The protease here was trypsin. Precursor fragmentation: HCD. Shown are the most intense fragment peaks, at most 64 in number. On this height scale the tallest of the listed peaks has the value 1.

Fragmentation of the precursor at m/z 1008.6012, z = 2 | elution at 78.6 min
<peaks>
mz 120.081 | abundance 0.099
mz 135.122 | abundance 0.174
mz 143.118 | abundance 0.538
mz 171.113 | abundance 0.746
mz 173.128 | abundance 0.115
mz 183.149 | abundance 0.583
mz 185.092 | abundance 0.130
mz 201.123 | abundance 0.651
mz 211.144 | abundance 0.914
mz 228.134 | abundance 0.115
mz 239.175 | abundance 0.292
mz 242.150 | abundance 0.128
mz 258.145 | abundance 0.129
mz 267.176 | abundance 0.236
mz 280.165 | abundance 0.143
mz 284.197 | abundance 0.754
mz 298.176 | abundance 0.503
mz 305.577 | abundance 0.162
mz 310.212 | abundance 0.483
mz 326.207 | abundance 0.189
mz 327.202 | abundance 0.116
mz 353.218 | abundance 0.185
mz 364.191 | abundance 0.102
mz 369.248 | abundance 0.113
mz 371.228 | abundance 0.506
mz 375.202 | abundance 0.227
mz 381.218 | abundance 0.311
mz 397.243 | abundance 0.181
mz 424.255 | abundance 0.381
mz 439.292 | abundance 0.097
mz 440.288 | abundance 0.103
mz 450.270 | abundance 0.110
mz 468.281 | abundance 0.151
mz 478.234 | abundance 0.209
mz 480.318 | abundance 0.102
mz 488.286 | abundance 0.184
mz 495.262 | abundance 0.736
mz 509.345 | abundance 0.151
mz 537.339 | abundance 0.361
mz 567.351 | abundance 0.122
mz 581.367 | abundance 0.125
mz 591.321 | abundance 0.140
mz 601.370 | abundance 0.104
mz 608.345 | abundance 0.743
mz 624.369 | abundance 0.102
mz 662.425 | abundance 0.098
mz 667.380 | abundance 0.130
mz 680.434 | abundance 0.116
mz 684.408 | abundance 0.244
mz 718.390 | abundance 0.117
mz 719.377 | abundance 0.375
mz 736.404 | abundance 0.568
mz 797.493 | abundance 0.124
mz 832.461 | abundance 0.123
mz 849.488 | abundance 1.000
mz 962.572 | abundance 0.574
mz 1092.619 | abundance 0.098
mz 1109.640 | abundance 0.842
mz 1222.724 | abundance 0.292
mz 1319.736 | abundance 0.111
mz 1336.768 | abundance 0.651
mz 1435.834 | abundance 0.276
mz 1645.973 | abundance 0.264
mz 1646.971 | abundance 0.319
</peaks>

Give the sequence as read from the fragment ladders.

The precursor at m/z 1008.6012, charge 2+, has a neutral mass of 2015.188 Da.

y ions read from the C-terminal end; the starting point is water plus a proton (19.018):
y? 267.176: +248.158 = an unresolved gap
y? 381.218: +114.042 = N
y? 495.262: +114.044 = N
y? 608.345: +113.083 = L/I
y? 736.404: +128.059 = Q
y? 849.488: +113.084 = L/I
y? 962.572: +113.084 = L/I
y? 1109.640: +147.068 = F
y? 1222.724: +113.084 = L/I
y? 1336.768: +114.044 = N
y? 1435.834: +99.066 = V
y? 1645.973: +210.139 = a gap consistent with L/I + P
Gap from the last y ion to MH+: 370.22 = an unresolved gap

From a start of one proton (1.007), the b ions read from the N-terminal end:
b2 171.113: +170.106 = a gap consistent with A + V, or G + L/I
b3 284.197: +113.084 = L/I
b4 371.228: +87.031 = S
b5 468.281: +97.053 = P
b6 581.367: +113.086 = L/I
b7 680.434: +99.067 = V

Reading, N- to C-terminus: <170.106>LSPLVNLFLLQLNN<248.158> (unresolved stretches are given as masses). L stands for leucine or isoleucine, which have the same mass.

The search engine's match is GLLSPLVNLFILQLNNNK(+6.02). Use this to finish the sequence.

GL accounts for the 170.106 gap (calc. 170.106).
NK(+6.02) accounts for the 248.158 gap (calc. 248.158).
The whole peptide comes to 2015.187 Da, against 2015.188 measured.

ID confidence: high, 99%
Fragment matches:
m/z 849.49: y(7)
m/z 211.14: int. PL
m/z 1109.64: y(9)
m/z 284.20: b(3)
m/z 171.11: b(2)
m/z 608.35: y(5)
m/z 495.26: y(4)
m/z 1336.77: y(11)
m/z 201.12: int. LS
m/z 183.15: int. PL-CO
m/z 962.57: y(8)
m/z 736.40: y(6)
m/z 143.12: a(2)
m/z 371.23: b(4)
m/z 298.18: int. LSP
m/z 310.21: int. PLV
m/z 424.26: int. PLVN
m/z 719.38: y(6)-NH3
m/z 537.34: int. PLVNL
m/z 1646.97: y(14) M+1
m/z 381.22: y(3)
m/z 1222.72: y(10)
m/z 1435.83: y(12)
m/z 1645.97: y(14)
m/z 684.41: int. PLVNLF
m/z 267.18: y(2)
m/z 375.20: int. NLF
m/z 478.23: y(4)-NH3
m/z 353.22: b(4)-H2O
m/z 488.29: int. NLFI
m/z 397.24: int. SPLV
m/z 135.12: y(1)-H2O
m/z 468.28: b(5)
m/z 280.17: int. LSP-H2O
m/z 591.32: y(5)-NH3
m/z 185.09: int. SP
m/z 242.15: int. LQ
m/z 581.37: b(6)
m/z 832.46: y(7)-NH3
m/z 327.20: int. LVN
m/z 680.43: b(7)
m/z 228.13: int. NL
m/z 173.13: int. LS-CO
m/z 1319.74: y(11)-NH3
m/z 450.27: b(5)-H2O
m/z 440.29: a(5)
m/z 364.19: y(3)-NH3
m/z 120.08: immonium F
m/z 662.43: b(7)-H2O
m/z 1092.62: y(9)-NH3